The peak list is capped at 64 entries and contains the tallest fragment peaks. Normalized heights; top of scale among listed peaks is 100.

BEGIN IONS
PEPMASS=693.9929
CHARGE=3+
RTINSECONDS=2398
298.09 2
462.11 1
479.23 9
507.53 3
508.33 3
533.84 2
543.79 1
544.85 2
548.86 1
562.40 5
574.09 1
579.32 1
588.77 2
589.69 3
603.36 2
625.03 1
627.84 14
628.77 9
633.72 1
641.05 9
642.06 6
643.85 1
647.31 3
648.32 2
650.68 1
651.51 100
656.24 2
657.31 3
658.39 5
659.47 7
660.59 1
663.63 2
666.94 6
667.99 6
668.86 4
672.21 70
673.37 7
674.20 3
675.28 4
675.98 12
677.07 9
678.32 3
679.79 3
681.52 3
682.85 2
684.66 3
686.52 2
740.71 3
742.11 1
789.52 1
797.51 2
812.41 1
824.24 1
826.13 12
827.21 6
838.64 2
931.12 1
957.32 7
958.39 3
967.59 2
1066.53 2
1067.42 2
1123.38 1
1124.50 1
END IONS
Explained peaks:
* 479.23 = y8++
* 562.40 = b10++
* 627.84 = y11++
* 675.28 = b12++
* 826.13 = b7+
* 827.21 = b7+ iso1
* 957.32 = y8+
* 958.39 = y8+ iso1
Best candidate: (+57.02)-RGEEPAEPAEPEPTEAWK
Probability correct: 25%
Observed mass: 2078.957 Da

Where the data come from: Digested with trypsin. Fragmentation by CID. Fragment masses are of low resolution, good to about 0.5 m/z.